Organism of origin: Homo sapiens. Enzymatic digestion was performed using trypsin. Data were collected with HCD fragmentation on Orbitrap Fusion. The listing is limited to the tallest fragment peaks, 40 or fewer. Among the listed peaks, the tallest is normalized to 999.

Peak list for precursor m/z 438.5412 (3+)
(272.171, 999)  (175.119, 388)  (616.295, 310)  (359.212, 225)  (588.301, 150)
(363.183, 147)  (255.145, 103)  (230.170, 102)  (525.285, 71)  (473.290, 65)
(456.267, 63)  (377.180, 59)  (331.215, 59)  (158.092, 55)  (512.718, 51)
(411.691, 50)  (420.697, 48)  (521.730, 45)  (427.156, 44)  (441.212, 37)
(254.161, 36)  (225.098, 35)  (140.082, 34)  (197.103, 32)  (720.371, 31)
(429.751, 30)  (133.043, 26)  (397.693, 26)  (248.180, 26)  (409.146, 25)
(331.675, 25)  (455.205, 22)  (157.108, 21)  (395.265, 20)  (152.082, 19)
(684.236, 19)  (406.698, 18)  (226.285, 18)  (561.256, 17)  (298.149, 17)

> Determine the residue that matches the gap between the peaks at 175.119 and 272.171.
A gap of 97.052 fits proline (P), residue mass 97.053.

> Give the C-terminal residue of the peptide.
Arginine, i.e. R.

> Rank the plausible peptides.
(tmt)-EPC(cam)HSSDPR - 0.99

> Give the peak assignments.
- y(1) +R, 175.12
- y(2) +P, 272.17
- y(5) +SSD, 561.26
- b(1) +(tmt)-E, 359.21
- b(2) +P, 456.27
- b(3) +C(cam), 616.30
- b(4)++ +H, 377.18
- b(5)++ +S, 420.70
- b(7)++ +SD, 521.73
- y(1)-H2O, 157.11
- y(1)-NH3, 158.09
- y(2)-H2O, 254.16
- y(2)-NH3, 255.15
- b(5)-H2O++, 411.69
- b(6)-H2O++, 455.21
- b(7)-H2O++, 512.72
- a(1), 331.22
- a(3), 588.30
- HS-CO internal, 197.10
- HS internal, 225.10
- HSSD internal, 427.16
- PC(cam)HSSD internal, 684.24
- C(cam) immonium, 133.04
- tag ion, 230.17

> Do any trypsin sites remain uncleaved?
There are none.

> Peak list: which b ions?
b1, b2, b3, b4, b5 and b7.